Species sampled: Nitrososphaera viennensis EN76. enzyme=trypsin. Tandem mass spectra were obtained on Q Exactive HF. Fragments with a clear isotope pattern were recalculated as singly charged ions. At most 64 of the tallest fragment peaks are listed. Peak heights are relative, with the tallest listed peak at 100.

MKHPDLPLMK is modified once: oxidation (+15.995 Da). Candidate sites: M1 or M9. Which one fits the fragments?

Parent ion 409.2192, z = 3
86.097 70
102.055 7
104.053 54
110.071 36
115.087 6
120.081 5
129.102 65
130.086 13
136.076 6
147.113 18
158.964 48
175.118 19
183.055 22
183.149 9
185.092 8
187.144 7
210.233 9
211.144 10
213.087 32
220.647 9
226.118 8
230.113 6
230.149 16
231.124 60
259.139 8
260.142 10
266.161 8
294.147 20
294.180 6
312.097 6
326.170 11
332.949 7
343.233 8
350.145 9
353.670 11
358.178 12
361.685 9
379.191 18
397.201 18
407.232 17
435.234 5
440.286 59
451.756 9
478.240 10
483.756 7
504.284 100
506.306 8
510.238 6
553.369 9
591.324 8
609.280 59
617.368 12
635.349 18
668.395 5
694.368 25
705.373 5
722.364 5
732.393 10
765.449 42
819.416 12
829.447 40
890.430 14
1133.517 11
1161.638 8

A modification at M9 accounts for y4 at 504.284, b5 at 609.280 and y7 at 829.447, whereas one at M1 does not. Result: site M9, MKHPDLPLM(+15.99)K.

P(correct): 99%
Assigned peaks: imm. L/I 86.097 | imm. M 104.053 | imm. H 110.071 | y1-H2O 129.102 | y1-NH3 130.086 | y1 147.113 | int(LP-CO) 183.149 | int(PD-CO) 185.092 | int(LP) 211.144 | int(PD) 213.087 | y2-CH4SO 230.149 | b2 260.142 | int(KH) 266.161 | y2 294.147 | int(PDL) 326.170 | y3-CH4SO 343.233 | int(HPD) 350.145 | int(PLM(+15.99)) 358.178 | b6++ 361.685 | b3-H2O 379.191 | b3 397.201 | y3 407.232 | y4-CH4SO 440.286 | y8-CH4SO++ 451.756 | int(KHPD) 478.240 | y8++ 483.756 | y4 504.284 | y5-CH4SO 553.369 | b5 609.280 | y5 617.368 | y6-CH4SO 668.395 | a6 694.368 | b6 722.364 | y6 732.393 | y7-CH4SO 765.449 | b7 819.416 | y7 829.447